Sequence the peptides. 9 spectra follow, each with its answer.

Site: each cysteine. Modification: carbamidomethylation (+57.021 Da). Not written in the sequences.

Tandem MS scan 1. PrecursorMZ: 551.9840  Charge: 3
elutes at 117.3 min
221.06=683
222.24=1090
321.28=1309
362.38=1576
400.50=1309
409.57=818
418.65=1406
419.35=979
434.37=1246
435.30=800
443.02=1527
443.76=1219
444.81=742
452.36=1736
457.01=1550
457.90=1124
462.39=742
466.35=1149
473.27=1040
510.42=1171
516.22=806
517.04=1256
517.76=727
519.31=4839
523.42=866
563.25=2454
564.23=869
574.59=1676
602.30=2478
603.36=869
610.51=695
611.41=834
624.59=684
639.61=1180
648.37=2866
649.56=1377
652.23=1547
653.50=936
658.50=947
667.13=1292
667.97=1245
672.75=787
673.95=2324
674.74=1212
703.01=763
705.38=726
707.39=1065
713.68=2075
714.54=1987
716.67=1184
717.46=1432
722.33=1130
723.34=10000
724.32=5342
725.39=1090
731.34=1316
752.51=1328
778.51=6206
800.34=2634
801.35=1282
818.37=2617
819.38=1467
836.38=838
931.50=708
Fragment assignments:
- 222.24: y2
- 321.28: y3
- 434.37: y4
- 563.25: y5
- 723.34: y6
- 836.38: y7
- 418.65: y7++
- 462.39: y8++
- 473.27: b4
- 602.30: b5
- 731.34: b6
- 818.37: b7
- 931.50: b8
- 466.35: b8++
- 705.38: y6-H2O
- 517.76: y9-H2O++
- 800.34: b7-H2O
- 752.51: b13++ or y13-H2O++
- 564.23: y5 isotope
- 603.36: b5 isotope
- 724.32: y6 isotope
- 801.35: b7-H2O isotope
- 819.38: b7 isotope
Likeliest peptide: K[Label:2H(4)]NILEESLCELVAK[Label:2H(4)]
Probability correct: 0.99
Alternatives: nothing close

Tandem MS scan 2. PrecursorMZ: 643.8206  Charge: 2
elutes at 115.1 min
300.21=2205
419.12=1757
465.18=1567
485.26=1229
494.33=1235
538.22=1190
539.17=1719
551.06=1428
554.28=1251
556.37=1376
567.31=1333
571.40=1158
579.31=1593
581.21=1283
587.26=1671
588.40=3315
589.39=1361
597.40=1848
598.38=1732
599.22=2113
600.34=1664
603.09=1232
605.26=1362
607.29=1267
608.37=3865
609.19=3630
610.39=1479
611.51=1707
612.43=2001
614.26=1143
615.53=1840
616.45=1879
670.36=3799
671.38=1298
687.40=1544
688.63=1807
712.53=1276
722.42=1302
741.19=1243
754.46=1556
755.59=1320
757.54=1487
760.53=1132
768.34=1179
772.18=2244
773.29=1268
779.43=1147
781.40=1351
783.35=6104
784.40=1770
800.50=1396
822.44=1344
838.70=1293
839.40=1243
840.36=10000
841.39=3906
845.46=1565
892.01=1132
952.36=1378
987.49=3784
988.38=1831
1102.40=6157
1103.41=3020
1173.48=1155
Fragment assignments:
- 465.18: y3
- 579.31: y4
- 783.35: y6
- 840.36: y7
- 987.49: y8
- 494.33: y8++
- 1102.40: y9
- 1173.48: y10
- 587.26: y10++
- 300.21: b3
- 952.36: b9-NH3
- 419.12: a4
- 784.40: y6 isotope
- 841.39: y7 isotope
- 988.38: y8 isotope
- 1103.41: y9 isotope
Likeliest peptide: LADFGFGNFYK[Label:13C(6)15N(2)]
Probability correct: 0.99
Alternatives: nothing close

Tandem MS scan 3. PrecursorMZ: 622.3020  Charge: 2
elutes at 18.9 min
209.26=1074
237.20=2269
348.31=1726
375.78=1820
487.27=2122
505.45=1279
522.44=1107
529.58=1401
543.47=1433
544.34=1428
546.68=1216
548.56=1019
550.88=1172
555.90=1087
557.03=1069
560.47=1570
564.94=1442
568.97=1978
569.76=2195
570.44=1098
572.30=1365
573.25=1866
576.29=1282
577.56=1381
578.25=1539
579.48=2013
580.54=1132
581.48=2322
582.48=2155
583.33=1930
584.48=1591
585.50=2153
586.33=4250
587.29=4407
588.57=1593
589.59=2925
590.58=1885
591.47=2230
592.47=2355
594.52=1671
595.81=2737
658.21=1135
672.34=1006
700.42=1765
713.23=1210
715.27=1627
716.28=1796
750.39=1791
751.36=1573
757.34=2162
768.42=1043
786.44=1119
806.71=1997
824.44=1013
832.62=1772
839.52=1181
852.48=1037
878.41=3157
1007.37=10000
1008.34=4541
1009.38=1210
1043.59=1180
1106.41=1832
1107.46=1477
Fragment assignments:
- 487.27: y4
- 586.33: y5
- 715.27: y6
- 878.41: y7
- 1007.37: y8
- 1106.41: y9
- 237.20: b2
- 658.21: b5
- 757.34: b6
- 1008.34: y8 isotope
- 1107.46: y9 isotope
Likeliest peptide: HVEYEVSSQR[Label:13C(6)15N(4)]
Probability correct: 0.99
Alternatives: nothing close

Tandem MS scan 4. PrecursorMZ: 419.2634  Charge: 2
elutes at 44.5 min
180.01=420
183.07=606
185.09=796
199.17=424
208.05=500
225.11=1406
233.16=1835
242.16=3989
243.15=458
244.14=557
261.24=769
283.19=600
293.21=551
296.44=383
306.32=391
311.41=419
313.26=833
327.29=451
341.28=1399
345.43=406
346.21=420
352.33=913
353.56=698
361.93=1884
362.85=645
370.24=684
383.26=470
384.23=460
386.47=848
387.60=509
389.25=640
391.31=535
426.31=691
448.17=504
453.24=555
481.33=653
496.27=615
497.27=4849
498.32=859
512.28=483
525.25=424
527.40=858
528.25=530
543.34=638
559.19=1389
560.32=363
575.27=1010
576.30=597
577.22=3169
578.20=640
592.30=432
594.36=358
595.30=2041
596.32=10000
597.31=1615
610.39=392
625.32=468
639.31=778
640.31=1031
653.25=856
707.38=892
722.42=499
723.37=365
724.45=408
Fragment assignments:
- 185.09: y1
- 426.31: y3
- 497.27: y4
- 596.32: y5
- 724.45: y6
- 242.16: b2
- 341.28: b3
- 525.25: b5
- 653.25: b6
- 707.38: y6-NH3
- 225.11: b2-NH3
- 313.26: y2 or a3
- 498.32: y4 isotope
- 597.31: y5 isotope
Likeliest peptide: LQVALQR[Label:13C(6)15N(4)]
Probability correct: 0.99
Alternatives: nothing close

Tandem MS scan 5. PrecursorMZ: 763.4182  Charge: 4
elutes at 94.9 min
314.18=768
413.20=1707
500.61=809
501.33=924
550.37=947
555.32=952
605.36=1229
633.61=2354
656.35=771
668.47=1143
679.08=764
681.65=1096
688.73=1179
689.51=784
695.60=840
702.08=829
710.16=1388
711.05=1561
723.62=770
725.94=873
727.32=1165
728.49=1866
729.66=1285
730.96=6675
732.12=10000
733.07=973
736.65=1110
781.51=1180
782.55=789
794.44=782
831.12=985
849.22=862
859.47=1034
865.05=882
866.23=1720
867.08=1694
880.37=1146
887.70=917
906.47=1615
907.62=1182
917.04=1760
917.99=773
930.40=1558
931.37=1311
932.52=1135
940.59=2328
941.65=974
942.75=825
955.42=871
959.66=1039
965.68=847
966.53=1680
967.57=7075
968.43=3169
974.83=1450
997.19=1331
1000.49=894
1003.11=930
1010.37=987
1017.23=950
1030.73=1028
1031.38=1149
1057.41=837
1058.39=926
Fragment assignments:
- 859.47: y7
- 930.40: y8
- 1058.39: y9
- 831.12: y14++
- 917.04: y16++
- 967.57: y17++
- 1017.23: y18++
- 940.59: b18++
- 997.19: b19++
- 501.33: b5-H2O
- 1000.49: b10-H2O
Likeliest peptide: TSPK[Label:13C(6)15N(2)]PAVVETVTTAK[Label:13C(6)15N(2)]PQQIQALM[Oxidation]DEVTK[Label:13C(6)15N(2)]
Probability correct: 0.90
Alternatives: nothing close

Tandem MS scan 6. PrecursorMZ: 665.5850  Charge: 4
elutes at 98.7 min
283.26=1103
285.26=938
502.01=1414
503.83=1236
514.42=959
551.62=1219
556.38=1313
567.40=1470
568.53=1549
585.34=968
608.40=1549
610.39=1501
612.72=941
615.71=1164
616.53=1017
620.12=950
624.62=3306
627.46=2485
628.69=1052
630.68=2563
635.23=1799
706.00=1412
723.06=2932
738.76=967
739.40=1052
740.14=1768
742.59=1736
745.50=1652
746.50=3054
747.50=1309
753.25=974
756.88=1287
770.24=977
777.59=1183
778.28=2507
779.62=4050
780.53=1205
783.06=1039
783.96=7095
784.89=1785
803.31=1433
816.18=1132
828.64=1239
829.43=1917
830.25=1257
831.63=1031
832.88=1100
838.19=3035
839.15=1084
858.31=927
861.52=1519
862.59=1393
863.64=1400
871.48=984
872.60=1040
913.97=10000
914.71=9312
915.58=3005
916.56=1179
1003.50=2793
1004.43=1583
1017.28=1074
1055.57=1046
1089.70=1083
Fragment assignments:
- 556.38: y4
- 627.46: y5
- 742.59: y6
- 829.43: y7
- 1003.50: y9
- 608.40: y11++
- 746.50: y13++
- 803.31: y14++
- 871.48: y15++
- 783.96: y20+++
- 838.19: y21+++
- 1055.57: b8
- 723.06: b11++
- 779.62: b12++
- 872.60: b14++
- 1017.28: b17++
- 610.39: y5-NH3
- 283.26: a2
- 830.25: y7 isotope
- 1004.43: y9 isotope
Likeliest peptide: FYDQLNHHIFELVSSSDANER[Label:13C(6)]K[Label:2H(4)]
Probability correct: 0.99
Alternatives: nothing close

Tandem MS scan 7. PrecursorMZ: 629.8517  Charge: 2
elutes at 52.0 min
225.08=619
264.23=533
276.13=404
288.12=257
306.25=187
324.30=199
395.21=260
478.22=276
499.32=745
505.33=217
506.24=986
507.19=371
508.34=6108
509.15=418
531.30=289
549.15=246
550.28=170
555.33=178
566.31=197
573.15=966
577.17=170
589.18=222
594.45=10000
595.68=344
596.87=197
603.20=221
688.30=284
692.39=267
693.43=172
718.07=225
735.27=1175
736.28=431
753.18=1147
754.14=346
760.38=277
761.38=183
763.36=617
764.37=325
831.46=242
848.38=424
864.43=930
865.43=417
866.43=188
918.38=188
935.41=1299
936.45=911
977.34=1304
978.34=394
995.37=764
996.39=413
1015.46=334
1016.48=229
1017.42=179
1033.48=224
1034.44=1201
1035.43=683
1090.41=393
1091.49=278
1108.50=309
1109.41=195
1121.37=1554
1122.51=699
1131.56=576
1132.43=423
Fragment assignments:
- 264.23: y2
- 506.24: y4
- 692.39: y6
- 763.36: y7
- 864.43: y8
- 935.41: y9
- 1034.44: y10
- 1121.37: y11
- 225.08: b2
- 395.21: b4
- 753.18: b8
- 995.37: b10
- 1108.50: b11
- 603.20: y5-H2O
- 478.22: b5-H2O
- 549.15: b6-H2O
- 735.27: b8-H2O
- 848.38: b9-H2O
- 977.34: b10-H2O
- 1090.41: b11-H2O
- 507.19: y4 isotope
- 736.28: b8-H2O isotope
- 754.14: b8 isotope
- 764.37: y7 isotope
- 865.43: y8 isotope
- 936.45: y9 isotope
- 978.34: b10-H2O isotope
- 996.39: b10 isotope
- 1035.43: y10 isotope
- 1091.49: b11-H2O isotope
- 1109.41: b11 isotope
- 1122.51: y11 isotope
Likeliest peptide: HSVATAADLELK[Label:2H(4)]
Probability correct: 0.99
Alternatives: nothing close

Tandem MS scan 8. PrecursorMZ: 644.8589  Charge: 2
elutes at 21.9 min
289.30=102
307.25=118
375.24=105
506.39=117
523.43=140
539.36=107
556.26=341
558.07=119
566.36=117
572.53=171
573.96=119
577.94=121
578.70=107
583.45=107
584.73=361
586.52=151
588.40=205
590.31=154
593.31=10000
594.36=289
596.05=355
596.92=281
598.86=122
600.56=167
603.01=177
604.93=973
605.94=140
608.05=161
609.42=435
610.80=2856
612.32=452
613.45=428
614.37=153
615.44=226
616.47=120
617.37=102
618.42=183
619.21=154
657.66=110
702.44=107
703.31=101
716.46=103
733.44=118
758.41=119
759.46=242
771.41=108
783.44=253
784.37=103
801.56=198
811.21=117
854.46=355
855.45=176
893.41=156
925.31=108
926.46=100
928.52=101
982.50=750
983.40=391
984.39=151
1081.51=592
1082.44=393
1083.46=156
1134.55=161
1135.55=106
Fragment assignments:
- 783.44: y6
- 854.46: y7
- 982.50: y9
- 1081.51: y10
- 609.42: y11++
- 784.37: y6 isotope
- 855.45: y7 isotope
- 983.40: y9 isotope
- 1082.44: y10 isotope
Likeliest peptide: AK[Label:13C(6)15N(2)]VGAAEEELQK[Label:13C(6)15N(2)]
Probability correct: 0.90
Alternatives: nothing close

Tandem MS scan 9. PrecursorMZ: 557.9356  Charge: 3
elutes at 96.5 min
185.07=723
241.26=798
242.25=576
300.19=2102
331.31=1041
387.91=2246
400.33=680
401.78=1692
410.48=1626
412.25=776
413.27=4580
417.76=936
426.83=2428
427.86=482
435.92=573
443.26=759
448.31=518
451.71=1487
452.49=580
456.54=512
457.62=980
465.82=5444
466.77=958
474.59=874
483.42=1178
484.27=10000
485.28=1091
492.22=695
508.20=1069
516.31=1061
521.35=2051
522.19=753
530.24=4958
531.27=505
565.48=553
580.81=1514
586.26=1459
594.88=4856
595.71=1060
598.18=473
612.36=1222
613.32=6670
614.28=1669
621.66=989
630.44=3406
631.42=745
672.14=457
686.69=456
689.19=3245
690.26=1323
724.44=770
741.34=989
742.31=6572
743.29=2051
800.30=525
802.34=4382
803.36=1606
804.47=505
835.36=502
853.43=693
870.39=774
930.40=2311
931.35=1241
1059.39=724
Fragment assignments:
- 185.07: y1
- 300.19: y2
- 413.27: y3
- 484.27: y4
- 613.32: y5
- 742.31: y6
- 870.39: y7
- 435.92: y7++
- 492.22: y8++
- 689.19: b5
- 802.34: b6
- 401.78: b6++
- 930.40: b7
- 465.82: b7++
- 1059.39: b8
- 530.24: b8++
- 594.88: b9++
- 630.44: b10++
- 426.83: y7-H2O++
- 483.42: y8-H2O++
- 521.35: b8-H2O++
- 485.28: y4 isotope
- 614.28: y5 isotope
- 690.26: b5 isotope
- 743.29: y6 isotope
- 803.36: b6 isotope
- 931.35: b7 isotope
Likeliest peptide: CLHMFLQEEAIDR[Label:13C(6)15N(4)]
Probability correct: 0.99
Alternatives: nothing close

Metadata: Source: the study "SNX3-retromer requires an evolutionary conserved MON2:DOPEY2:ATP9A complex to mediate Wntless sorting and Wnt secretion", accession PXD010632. Taxon: Homo sapiens. SILAC-labelled (light/medium/heavy) RPE-1 cells lysed in NP40 buffer; GFP nanotrap immunoisolation; pooled beads eluted in LDS buffer; SDS-PAGE separation; LC-MS/MS on LTQ Orbitrap Velos. Proteins were digested with trypsin. Spectra were recorded on LTQ Orbitrap Velos using CID fragmentation. Fragment m/z values are accurate only to about 0.5.